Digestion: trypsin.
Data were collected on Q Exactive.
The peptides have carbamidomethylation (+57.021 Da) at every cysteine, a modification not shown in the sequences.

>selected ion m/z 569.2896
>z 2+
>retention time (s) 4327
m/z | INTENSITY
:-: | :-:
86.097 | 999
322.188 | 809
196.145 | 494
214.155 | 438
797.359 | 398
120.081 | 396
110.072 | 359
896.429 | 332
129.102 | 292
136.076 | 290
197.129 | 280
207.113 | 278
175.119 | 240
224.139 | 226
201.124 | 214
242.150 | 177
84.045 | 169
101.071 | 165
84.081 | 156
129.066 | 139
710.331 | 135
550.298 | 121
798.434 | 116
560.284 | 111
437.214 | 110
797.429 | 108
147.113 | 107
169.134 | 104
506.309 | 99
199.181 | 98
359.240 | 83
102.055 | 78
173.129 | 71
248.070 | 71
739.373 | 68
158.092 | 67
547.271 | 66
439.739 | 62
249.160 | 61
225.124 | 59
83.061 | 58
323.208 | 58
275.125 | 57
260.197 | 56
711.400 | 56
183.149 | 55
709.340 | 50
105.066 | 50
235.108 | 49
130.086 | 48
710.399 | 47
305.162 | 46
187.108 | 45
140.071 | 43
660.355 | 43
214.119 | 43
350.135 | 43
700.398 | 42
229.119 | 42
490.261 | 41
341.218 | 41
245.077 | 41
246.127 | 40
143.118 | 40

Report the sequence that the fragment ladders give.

In neutral form, the 2+ precursor at m/z 569.2896 has a mass of 1136.565 Da.

Reading the y ions from the C-terminus, with water plus a proton (19.018) as the start:
y1 175.119: +156.101 = R
y2 322.188: +147.069 = F
y3 437.214: +115.026 = D
y4 550.298: +113.084 = L/I
y5 710.331: +160.033 = C(+57.02)
y6 797.359: +87.028 = S
y7 896.429: +99.070 = V
Remainder from the last y ion to MH+: 241.14 = maybe L/I + Q; order not shown

b ladder (N-terminus first), start = proton (1.007):
b2 242.150: +241.143 = maybe L/I + Q; order not shown
b3 341.218: +99.068 = V

Result: [241.143 Da]VSCLDFR, incomplete where a mass is shown. Each L may be isoleucine.

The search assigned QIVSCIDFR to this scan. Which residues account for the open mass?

Gap 241.143 -> QI (241.143)
Its calculated mass is 1136.565 Da, and the precursor gives 1136.565.

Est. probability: 99%
Ions assigned:
84.045	imm. Q-NH3
86.097	imm. L/I
101.071	a1
120.081	imm. F
158.092	y1-NH3
175.119	y1
187.108	VS internal
201.124	ID-CO internal
214.155	a2
224.139	b2-H2O
225.124	b2-NH3
229.119	ID internal
242.150	b2
248.070	SC internal
305.162	y2-NH3
322.188	y2
323.208	b3-H2O
341.218	b3
437.214	y3
550.298	y4
560.284	precursor-H2O++
710.331	y5
797.359	y6
896.429	y7
Looks chimeric with: LYHHTGPVSGFFALR, 3+, precursor 567.97. Ions: y3 359.240, y4 506.309, b6 709.340, y6 710.399, y7 797.429